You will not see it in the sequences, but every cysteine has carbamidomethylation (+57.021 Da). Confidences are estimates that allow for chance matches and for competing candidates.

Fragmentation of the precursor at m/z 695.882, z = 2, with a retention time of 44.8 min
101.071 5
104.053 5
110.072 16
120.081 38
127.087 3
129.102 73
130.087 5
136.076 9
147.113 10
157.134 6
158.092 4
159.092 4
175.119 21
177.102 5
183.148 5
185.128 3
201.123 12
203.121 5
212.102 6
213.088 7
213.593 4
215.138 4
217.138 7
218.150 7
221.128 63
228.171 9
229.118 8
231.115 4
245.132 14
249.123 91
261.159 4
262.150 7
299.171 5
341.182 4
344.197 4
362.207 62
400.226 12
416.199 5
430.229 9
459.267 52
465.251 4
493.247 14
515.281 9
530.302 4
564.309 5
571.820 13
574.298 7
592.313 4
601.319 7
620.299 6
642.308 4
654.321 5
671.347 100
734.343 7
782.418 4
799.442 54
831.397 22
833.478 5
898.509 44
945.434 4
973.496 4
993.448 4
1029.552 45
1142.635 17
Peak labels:
y1: 175.119
y4: 459.267
y5: 574.298
y6: 671.347
y7: 799.442
y7++: 400.226
y8: 898.509
y9: 1029.552
y9++: 515.281
y10: 1142.635
y10++: 571.820
b2: 249.123
b3: 362.207
b4: 493.247
b5: 592.313
y1-NH3: 158.092
y6-NH3: 654.321
y7-NH3: 782.418
b2-H2O: 231.115
b3-H2O: 344.197
a2: 221.128
a4: 465.251
int PD: 213.088
int IM-CO: 217.138
int VK: 228.171
int IM: 245.132
int FI: 261.159
int KPD: 341.182
imm. Q: 101.071
imm. M: 104.053
imm. F: 120.081
Shortlist:
1. TFIMVKPDGVQR (prob. 99%)
Monoisotopic mass: 1389.7439 Da; Explained intensity: 72%; Bonds covered: 8 of 11; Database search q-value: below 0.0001; Source protein: Nucleoside diphosphate kinase (DPMN_116739, A0A9D4KPC5); Position in protein: 9-20

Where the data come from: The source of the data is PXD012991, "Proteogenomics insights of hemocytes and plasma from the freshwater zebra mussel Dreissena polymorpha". Organism of origin: Dreissena polymorpha. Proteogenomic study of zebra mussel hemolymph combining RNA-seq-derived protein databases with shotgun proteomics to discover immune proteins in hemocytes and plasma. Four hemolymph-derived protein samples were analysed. Digestion protease: trypsin. Source instrument: Q Exactive.